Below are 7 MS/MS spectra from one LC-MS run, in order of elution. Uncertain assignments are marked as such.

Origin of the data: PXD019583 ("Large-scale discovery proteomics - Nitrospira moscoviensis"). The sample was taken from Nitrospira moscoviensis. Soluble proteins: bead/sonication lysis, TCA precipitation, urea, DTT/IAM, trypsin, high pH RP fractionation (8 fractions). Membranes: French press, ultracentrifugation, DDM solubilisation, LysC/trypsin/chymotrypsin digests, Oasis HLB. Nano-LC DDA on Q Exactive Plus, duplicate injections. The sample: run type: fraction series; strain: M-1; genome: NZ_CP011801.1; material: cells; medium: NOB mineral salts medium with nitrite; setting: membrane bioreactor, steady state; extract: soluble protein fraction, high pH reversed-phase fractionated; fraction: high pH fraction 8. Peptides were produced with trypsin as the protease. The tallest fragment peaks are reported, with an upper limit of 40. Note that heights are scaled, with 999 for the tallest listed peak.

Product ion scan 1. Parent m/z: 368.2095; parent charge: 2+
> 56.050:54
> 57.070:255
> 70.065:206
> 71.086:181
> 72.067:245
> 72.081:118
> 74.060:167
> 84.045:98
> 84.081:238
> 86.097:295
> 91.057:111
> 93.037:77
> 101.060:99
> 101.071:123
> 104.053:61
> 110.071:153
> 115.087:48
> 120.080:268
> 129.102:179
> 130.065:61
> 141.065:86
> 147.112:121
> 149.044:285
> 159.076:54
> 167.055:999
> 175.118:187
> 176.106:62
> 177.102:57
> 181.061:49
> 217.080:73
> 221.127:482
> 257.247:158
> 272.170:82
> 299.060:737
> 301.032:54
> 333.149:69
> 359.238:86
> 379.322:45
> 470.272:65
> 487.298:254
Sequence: no reliable match

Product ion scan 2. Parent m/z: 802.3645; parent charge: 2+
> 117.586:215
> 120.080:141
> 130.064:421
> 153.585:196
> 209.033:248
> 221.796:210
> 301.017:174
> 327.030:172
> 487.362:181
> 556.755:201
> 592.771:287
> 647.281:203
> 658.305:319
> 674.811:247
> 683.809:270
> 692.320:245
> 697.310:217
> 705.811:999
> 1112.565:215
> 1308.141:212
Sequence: no reliable match

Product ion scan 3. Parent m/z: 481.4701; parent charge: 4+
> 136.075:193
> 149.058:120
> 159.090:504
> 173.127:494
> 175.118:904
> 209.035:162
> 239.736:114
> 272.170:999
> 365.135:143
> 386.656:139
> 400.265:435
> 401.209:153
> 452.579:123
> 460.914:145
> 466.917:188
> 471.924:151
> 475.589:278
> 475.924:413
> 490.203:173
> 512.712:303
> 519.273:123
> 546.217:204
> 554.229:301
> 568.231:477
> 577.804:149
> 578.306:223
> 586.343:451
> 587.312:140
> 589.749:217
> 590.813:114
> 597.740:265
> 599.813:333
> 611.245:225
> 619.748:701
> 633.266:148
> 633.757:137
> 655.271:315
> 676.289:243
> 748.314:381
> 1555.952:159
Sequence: no peptide assigned

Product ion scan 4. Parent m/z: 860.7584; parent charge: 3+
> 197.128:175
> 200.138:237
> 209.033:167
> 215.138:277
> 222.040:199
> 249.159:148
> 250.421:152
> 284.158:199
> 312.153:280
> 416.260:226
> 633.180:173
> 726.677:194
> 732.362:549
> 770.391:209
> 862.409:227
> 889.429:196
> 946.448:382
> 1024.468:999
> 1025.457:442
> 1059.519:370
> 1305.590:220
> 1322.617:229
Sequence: ELSSLGTVETLQANLYESNDIQR - 0.60
Interpreted peaks:
215.138  a2
312.153  b3-H2O
416.260  y3
732.362  y6
1024.468  y8
1305.590  y11-NH3
1322.617  y11

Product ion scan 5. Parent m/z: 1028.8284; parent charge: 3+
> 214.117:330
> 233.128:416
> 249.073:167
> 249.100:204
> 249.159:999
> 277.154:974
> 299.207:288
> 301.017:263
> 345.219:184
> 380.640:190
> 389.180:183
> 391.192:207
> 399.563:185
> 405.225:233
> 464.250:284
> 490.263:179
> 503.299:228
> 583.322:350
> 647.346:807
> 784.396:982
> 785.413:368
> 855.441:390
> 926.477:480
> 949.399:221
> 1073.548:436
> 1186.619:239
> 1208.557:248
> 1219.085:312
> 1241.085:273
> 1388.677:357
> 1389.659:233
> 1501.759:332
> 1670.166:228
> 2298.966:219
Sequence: unidentified

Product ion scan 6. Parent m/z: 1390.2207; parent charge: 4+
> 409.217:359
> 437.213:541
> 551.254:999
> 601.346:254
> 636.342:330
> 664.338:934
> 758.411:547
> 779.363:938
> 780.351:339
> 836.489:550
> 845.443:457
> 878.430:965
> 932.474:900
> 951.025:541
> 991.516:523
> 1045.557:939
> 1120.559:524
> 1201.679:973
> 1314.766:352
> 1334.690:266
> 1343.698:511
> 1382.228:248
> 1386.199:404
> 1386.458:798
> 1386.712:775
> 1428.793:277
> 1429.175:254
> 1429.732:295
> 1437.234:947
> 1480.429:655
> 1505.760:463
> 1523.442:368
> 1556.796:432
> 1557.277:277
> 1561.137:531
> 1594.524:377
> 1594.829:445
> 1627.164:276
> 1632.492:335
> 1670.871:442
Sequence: no confident match

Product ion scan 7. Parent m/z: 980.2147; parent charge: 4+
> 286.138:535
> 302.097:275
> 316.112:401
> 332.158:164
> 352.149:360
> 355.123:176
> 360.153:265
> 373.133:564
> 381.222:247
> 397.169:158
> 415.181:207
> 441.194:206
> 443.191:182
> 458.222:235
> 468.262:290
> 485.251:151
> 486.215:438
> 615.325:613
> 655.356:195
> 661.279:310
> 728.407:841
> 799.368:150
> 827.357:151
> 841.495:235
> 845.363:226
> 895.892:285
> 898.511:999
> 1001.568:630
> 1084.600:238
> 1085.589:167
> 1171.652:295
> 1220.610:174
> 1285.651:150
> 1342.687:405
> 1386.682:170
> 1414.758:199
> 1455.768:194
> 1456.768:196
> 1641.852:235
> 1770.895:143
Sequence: no reliable match